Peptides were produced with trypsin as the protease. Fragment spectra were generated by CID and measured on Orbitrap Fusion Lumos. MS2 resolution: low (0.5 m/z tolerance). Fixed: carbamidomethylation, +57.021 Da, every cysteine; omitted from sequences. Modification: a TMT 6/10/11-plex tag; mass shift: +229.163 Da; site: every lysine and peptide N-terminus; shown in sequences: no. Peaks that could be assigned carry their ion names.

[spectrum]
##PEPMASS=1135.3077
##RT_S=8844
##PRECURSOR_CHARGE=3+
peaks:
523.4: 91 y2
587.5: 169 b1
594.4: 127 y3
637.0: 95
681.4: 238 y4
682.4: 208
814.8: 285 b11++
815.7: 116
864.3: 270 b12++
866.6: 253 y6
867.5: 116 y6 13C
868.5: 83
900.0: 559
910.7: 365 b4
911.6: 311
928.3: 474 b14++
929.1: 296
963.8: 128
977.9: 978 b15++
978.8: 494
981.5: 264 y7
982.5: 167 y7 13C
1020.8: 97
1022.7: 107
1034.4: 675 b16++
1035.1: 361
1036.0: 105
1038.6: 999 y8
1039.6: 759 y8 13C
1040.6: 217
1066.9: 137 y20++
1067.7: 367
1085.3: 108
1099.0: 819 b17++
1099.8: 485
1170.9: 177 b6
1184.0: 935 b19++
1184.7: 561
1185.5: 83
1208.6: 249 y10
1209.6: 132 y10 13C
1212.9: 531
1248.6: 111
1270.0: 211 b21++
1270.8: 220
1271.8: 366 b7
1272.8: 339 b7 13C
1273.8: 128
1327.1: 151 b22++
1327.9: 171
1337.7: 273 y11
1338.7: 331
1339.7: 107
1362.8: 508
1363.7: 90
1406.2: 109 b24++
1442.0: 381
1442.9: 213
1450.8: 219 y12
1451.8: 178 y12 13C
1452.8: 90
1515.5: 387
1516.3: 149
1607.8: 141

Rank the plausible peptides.
KPLLPYTPGSDVAGVIEAVGDNASAFK (confidence 0.99)